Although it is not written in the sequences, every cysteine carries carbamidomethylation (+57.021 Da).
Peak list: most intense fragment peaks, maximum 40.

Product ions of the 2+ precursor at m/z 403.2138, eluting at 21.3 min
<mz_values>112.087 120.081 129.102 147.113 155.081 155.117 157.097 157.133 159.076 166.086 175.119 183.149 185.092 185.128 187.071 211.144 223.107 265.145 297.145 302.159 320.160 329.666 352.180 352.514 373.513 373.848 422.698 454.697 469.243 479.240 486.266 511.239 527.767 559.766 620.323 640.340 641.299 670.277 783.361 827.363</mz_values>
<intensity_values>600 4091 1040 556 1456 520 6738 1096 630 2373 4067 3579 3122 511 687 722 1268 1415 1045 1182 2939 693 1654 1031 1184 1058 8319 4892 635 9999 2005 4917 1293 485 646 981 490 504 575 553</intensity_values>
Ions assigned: 120.081: immonium F | 320.160: y3 | 166.086: y1 | 486.266: b5 | 223.107: y2 | 640.340: b7 | 469.243: b5-NH3
Candidate sequences: {"KTGQAPGF": 0.45}
Neutral mass: 804.413 Da

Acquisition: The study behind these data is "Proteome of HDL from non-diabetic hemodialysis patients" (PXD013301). Sample organism: Homo sapiens. Conditions of this sample: material: HDL from plasma; clinical group: hemodialysis, non-diabetic. The protease used was trypsin. Instrument for these spectra: Q Exactive.